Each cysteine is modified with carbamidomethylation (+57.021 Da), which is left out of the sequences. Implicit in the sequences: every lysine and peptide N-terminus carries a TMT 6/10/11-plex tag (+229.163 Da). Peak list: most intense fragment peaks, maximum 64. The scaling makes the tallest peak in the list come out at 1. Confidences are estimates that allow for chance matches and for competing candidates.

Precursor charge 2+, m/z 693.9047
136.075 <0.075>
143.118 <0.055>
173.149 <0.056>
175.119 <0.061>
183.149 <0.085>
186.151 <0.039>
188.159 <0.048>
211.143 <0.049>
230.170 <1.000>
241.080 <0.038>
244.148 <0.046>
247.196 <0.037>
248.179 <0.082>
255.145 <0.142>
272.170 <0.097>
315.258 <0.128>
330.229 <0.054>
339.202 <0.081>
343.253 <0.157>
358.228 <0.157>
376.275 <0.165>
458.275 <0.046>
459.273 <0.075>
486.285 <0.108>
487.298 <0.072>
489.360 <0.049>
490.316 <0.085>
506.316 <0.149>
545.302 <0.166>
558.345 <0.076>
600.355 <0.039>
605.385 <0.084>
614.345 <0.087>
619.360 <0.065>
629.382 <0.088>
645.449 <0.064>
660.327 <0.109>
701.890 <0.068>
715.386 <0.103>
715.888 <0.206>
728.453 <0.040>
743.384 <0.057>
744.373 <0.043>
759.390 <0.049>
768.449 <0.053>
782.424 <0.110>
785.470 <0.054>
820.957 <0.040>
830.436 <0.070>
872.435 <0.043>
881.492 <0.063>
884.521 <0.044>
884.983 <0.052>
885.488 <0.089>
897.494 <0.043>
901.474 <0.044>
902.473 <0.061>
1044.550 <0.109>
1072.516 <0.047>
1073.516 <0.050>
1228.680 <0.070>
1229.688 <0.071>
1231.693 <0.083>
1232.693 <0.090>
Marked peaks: 376.275 is y1, 490.316 is y2, 619.360 is y3, 782.424 is y4, 881.492 is y5, 1044.550 is y6, 343.253 is b1, 506.316 is b2, 605.385 is b3, 768.449 is b4, 897.494 is b5, 315.258 is a1, 136.075 is Imm-Y, 230.170 is whole tag
Candidate: IYVYENK, 99%
Molecular formula: C60[13C]8H105N11[15N]2O17
Calculated monoisotopic mass: 1385.7960 Da
Share of listed intensity explained: 39%
Bonds covered: 6 of 6
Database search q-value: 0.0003
From protein: Ankyrin repeat and LEM domain-containing protein 2 (ANKLE2, Q86XL3)
Position in protein: 216-222
Species: Homo sapiens
Order taken from the database: none

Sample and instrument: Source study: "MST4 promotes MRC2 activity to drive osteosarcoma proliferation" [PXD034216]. The sample was prepared from Homo sapiens. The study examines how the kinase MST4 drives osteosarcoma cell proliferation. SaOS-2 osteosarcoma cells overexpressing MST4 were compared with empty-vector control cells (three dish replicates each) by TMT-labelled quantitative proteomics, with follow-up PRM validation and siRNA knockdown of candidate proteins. Sample conditions: strain: SaOS-2; material: osteosarcoma cells; tmt mix: MST4 overexpression and empty vector control, three replicates each. The sample was digested using trypsin. How were the spectra acquired? On Orbitrap Fusion, using HCD.